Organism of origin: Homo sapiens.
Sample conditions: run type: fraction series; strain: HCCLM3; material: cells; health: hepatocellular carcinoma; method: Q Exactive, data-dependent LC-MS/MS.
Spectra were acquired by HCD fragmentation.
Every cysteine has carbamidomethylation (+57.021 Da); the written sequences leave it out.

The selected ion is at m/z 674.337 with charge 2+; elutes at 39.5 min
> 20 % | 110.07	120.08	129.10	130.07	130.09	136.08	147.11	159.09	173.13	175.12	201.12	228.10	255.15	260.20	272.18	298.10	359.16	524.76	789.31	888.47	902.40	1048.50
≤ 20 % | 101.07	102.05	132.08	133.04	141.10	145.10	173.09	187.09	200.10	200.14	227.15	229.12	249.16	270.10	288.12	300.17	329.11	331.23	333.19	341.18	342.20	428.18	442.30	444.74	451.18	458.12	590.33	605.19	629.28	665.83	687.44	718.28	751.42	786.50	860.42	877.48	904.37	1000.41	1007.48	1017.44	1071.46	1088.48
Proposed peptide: WICHCFLALK
ID confidence: 99%
Other candidates: nothing close
PTMs: only the fixed ones
Chemical formula: C63H94N16O13S2
Intensity explained: 52%
Protein match: Numb-like protein (NUMBL, Q9Y6R0)
Protein positions: 169-178
Species: Homo sapiens
Fragment assignments:
y1 147.11
y2 260.20
y3 331.23
y6 751.42
y7 888.47
y7^2 444.74
y8 1048.50
y8^2 524.76
b2 300.17
b6 904.37
b7 1017.44
b8 1088.48
y1-18 129.10
y1-17 130.09
a2 272.18
prec-17^2 665.83
internal-CH 298.10
internal-CHC 458.12
internal-CHCF 605.19
immonium H 110.07
immonium F 120.08
immonium C(cam) 133.04
immonium W 159.09